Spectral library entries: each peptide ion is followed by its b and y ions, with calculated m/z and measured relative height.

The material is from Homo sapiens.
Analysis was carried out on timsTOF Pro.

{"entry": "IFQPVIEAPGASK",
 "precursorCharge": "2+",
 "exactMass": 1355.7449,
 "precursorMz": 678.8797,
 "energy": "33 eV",
 "mz_array": [968.541,459.256,1096.600,659.336,530.293,772.420,389.218,698.424,486.271,871.488,261.160,827.466,305.182,585.340,898.503,362.203],
 "intensity_array": [100.0,86.2,84.4,83.1,81.9,76.3,65.0,63.1,55.6,51.3,50.6,41.9,40.0,35.6,31.9,25.0],
 "assignment": ["y_10","y_5","y_11","y_7","y_6","y_8","b_3","b_6","b_4","y_9","b_2","b_7","y_3","b_5","b_8","y_4"]}

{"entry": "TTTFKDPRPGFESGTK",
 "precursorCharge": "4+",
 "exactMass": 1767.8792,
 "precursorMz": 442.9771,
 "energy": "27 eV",
 "mz_array": [538.280,334.666,659.841,551.288,733.375,579.314,1075.553,668.325,689.344,822.399,392.214,725.346,521.257,694.341],
 "intensity_array": [100.0,54.5,47.6,45.9,43.7,36.8,35.9,32.0,29.4,29.0,24.2,19.0,17.7,15.6],
 "assignment": ["y_10++","y_6++","y_12++","b_10++","y_13++","b_5","y_10","y_6","b_12++","y_8","y_4","y_7","y_5","b_6"]}

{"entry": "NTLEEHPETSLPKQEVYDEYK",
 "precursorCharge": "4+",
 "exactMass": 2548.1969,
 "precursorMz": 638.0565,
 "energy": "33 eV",
 "mz_array": [706.359,649.817,749.875,816.377,800.399,439.219,945.420,724.326,717.309,359.158,554.246],
 "intensity_array": [100.0,73.9,59.7,57.1,55.5,54.6,53.8,49.6,43.7,42.0,16.8],
 "assignment": ["y_11++","y_10++","y_12++","y_6","y_13++","y_3","y_7","b_6","y_5","y_5++","y_4"]}